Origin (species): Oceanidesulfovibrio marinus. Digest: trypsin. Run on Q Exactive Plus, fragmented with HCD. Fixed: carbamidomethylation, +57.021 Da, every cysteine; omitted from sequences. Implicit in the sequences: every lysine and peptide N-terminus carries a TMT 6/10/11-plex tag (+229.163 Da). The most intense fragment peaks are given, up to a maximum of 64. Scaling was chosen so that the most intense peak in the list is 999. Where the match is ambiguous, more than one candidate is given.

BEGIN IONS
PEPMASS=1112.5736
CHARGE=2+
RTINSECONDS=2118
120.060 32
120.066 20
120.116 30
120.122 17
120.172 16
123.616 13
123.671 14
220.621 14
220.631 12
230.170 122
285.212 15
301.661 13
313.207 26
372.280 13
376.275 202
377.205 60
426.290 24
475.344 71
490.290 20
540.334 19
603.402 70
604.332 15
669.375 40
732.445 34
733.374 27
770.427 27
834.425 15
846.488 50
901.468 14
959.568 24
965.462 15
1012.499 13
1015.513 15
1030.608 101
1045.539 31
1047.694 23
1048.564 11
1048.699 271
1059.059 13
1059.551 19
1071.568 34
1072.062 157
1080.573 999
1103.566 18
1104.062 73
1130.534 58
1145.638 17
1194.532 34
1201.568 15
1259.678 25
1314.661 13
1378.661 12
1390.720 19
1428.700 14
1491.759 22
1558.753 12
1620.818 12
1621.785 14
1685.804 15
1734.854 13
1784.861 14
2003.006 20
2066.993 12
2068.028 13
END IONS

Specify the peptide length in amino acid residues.
It has 15 residues.

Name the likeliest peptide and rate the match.
M(+15.99)LNETMNDALNEQVK
Match confidence: secure, 99%

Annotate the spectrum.
- 230.170: tag ion
- 376.275: y1
- 377.205: b1
- 426.290: b2-CH4SO
- 475.344: y2
- 490.290: b2
- 540.334: b3-CH4SO
- 603.402: y3
- 604.332: b3
- 669.375: b4-CH4SO
- 732.445: y4
- 733.374: b4
- 770.427: b5-CH4SO
- 834.425: b5
- 846.488: y5
- 901.468: b6-CH4SO
- 959.568: y6
- 965.462: b6
- 1015.513: b7-CH4SO
- 1030.608: y7
- 1080.573: prec-CH4SO^2
- 1103.566: prec-H2O^2
- 1104.062: prec-NH3^2
- 1130.534: b8-CH4SO
- 1145.638: y8
- 1194.532: b8
- 1201.568: b9-CH4SO
- 1259.678: y9
- 1314.661: b10-CH4SO
- 1378.661: b10
- 1390.720: y10
- 1428.700: b11-CH4SO
- 1491.759: y11
- 1620.818: y12
- 1685.804: b13-CH4SO
- 1734.854: y13
- 1784.861: b14-CH4SO

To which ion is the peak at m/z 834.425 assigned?
m/z 834.425 is b5: the first 5 residues (MLNET), charge 1+.

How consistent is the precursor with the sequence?
The calculated m/z equals 1112.5713; accordingly, the error equals +2.0 ppm.

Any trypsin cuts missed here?
The peptide contains none.